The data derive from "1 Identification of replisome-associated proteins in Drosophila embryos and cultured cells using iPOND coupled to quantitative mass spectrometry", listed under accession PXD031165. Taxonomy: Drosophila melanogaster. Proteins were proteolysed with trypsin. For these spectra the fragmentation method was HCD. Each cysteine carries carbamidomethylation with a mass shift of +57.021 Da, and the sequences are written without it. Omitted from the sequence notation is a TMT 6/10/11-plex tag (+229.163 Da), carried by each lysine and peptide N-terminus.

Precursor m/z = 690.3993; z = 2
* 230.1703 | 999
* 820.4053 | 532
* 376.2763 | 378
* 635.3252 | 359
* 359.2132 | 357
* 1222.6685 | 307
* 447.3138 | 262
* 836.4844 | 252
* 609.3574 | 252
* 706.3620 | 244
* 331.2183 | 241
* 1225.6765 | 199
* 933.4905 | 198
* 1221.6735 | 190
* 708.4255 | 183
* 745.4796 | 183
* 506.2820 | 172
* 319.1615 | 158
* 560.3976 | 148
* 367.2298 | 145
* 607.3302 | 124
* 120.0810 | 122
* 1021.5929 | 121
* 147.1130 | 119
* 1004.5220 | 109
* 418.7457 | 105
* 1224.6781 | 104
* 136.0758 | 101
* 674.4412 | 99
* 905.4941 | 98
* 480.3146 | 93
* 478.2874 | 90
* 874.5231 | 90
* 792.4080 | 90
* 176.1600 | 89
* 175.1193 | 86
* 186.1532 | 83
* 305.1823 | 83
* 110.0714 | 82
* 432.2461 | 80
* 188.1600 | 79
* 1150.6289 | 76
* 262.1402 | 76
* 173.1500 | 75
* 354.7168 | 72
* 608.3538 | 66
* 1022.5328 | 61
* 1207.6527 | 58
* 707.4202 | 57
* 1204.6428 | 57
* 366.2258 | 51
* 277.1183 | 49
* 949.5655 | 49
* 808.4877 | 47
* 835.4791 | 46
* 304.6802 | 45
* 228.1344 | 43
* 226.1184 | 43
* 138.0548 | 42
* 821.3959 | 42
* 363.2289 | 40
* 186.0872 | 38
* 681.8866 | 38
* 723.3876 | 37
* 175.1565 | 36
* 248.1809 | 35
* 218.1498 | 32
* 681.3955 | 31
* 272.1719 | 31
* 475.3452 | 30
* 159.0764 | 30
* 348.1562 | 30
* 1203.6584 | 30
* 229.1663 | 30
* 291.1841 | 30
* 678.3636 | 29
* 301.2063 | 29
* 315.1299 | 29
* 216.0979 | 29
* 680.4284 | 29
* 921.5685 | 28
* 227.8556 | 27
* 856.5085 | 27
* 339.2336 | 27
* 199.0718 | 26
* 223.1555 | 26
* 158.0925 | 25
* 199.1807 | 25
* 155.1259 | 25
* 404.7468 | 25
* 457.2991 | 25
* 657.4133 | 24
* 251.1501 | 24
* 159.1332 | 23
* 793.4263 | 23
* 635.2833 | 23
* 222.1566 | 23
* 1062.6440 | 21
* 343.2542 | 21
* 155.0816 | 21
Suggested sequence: EFEANLAK
Confidence in the match: 0.99
Modifications: only the fixed ones
Chemical formula: C57[13C]8H104N12[15N]2O18
Monoisotopic mass: 1378.7862 Da
Precursor mass error: -1.6 ppm
Intensity explained: 52%
Observed mass: 1378.784 Da
Order not shown by the fragments: none
Fragment ions:
- 376.28: y(1)
- 447.31: y(2)
- 560.40: y(3)
- 674.44: y(4)
- 745.48: y(5)
- 874.52: y(6)
- 1021.59: y(7)
- 359.21: b(1)
- 506.28: b(2)
- 635.33: b(3)
- 706.36: b(4)
- 820.41: b(5)
- 933.49: b(6)
- 1004.52: b(7)
- 657.41: y(4)-NH3
- 856.51: y(6)-H2O
- 331.22: a(1)
- 478.29: a(2)
- 607.33: a(3)
- 678.36: a(4)
- 792.41: a(5)
- 905.49: a(6)
- 681.40: p-H2O^2+
- 681.89: p-NH3^2+
- 315.13: int(EAN)
- 348.16: int(FEA)
- 120.08: immonium F
- 230.17: tag ion